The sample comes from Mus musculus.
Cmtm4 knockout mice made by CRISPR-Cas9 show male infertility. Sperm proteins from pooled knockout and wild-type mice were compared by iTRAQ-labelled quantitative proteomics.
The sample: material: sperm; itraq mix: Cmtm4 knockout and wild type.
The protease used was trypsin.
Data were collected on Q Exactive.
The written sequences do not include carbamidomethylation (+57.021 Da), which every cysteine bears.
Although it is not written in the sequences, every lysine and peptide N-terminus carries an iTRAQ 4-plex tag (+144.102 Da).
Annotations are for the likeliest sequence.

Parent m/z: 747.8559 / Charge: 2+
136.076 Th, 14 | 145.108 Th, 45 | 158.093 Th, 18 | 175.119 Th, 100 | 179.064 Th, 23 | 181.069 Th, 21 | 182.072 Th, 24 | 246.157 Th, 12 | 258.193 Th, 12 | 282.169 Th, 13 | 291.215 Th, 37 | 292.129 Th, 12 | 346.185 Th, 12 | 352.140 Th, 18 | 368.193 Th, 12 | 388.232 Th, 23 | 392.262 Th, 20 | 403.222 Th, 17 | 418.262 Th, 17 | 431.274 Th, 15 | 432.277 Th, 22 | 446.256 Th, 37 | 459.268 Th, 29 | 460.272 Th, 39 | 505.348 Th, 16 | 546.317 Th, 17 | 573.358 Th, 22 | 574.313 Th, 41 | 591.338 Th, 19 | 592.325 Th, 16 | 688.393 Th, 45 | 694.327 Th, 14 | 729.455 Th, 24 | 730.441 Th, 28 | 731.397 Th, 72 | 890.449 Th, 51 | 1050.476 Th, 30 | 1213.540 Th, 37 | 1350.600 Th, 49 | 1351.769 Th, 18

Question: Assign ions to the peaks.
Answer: Y immonium (136.076) | whole tag (145.108) | y1-NH3 (158.093) | y1 (175.119) | b1 (282.169) | PVGN internal (368.193) | y6 (694.327) | y8 (890.449) | y9 (1050.476) | y10 (1213.540)

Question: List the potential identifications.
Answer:
* HYCPVGNYQGR (0.99)